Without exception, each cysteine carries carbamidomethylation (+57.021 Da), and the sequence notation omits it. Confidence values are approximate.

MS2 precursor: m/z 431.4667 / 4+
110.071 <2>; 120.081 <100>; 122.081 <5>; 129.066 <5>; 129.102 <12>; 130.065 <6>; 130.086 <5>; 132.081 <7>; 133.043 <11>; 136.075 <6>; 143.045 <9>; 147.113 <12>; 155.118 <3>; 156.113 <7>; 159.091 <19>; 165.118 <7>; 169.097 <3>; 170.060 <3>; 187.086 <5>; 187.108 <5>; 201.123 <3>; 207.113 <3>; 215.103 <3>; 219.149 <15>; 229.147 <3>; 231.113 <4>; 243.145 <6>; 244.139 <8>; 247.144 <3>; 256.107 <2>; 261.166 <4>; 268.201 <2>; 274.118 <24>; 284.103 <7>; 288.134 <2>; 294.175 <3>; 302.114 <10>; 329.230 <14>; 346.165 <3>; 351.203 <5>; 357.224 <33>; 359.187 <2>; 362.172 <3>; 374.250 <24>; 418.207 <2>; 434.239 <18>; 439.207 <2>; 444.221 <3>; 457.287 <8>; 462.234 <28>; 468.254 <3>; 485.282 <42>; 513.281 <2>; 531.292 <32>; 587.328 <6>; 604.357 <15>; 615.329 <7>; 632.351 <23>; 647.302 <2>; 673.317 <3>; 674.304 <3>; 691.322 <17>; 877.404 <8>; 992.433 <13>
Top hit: RSIQFVDWCPT[Dehydrated]GFK
Match probability: 0.90
Alternative assignments: none
Chemical formula: C80H115N21O20S
Precursor mass error: +1.7 ppm
Explained intensity: 75%
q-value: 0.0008
Matched peaks: F immonium (120.081), b4 (485.282), b3 (357.224), y5 (531.292), int(DW-CO) (274.118), b5 (632.351), W immonium (159.091), y4 (434.239), y6 (691.322), int(FV-CO) (219.149), a5 (604.357), a3 (329.230), y8 (992.433), y1 (147.113), y1-H2O (129.102), C(cam) immonium (133.043), int(DW) (302.114), y7 (877.404), b2 (244.139), a4 (457.287), b5-NH3 (615.329), b4++ (243.145), y1-NH3 (130.086), y3 (351.203), int(VD-CO) (187.108), int(FV) (247.144), y6-H2O (673.317), int(FVD) (362.172), int(VD) (215.103), int(SI) (201.123), y6++ (346.165), b4-NH3 (468.254), y5-H2O (513.281), y7++ (439.207), int(T[Dehydrated]GF) (288.134)

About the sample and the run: The study's record names Homo sapiens and Mus musculus. The sample: strain: C57BL/6; material: cerebellum; genotype: wild type; extract: whole tissue lysate (8 M urea); method: Orbitrap Exploris 480. Protease for the digest: trypsin. Fragmentation method: HCD.